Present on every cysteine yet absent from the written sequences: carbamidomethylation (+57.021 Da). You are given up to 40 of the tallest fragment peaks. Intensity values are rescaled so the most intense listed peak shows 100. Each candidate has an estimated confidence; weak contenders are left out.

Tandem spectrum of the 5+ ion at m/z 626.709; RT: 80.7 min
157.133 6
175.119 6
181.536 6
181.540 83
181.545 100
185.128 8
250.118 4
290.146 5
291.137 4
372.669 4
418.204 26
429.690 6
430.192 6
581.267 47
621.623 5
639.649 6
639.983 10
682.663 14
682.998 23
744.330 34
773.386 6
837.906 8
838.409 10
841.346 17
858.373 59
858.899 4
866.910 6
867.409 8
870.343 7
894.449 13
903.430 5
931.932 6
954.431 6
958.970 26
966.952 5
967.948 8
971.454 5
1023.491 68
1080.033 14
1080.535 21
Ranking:
- LAQMCGLHIVVHADELEELINYYQDR (prob. 99%)
Molecular formula: C137H213N37O43S2
Share of listed intensity explained: 64%
Bonds covered: 13 of 25
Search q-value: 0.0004
Source protein: Clathrin heavy chain 1 (CLTC, Q00610)
Position in protein: 1268-1293
Precursor neutral mass: 3128.509 Da
Order not fixed by the main ion series: L1-A2, Q3-D14
Matched peaks: 157.133 a2, 175.119 y1, 185.128 b2, 290.146 y2, 291.137 y4^2, 372.669 y5^2, 418.204 y3, 429.690 y6^2, 430.192 y6^2 M+1, 581.267 y4, 639.649 b17^3, 639.983 b17^3 M+1, 682.663 b18^3, 682.998 b18^3 M+1, 744.330 y5, 773.386 b14^2, 837.906 b15^2, 838.409 b15^2 M+1, 841.346 y6-NH3, 858.373 y6, 894.449 b16^2, 958.970 b17^2, 971.454 y7, 1023.491 b18^2, 1080.033 b19^2, 1080.535 b19^2 M+1

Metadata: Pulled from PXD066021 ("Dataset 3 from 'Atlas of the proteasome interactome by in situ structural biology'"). Source organism: Homo sapiens. SDA in situ photo-crosslinking, streptavidin pulldown of RPN11-tagged proteasomes, TEV elution, digestion, peptide SEC then SCX fractionation, Orbitrap Eclipse with FAIMS and BoxCar acquisition. Digestion of the proteins employed trypsin. Measured on Orbitrap Eclipse.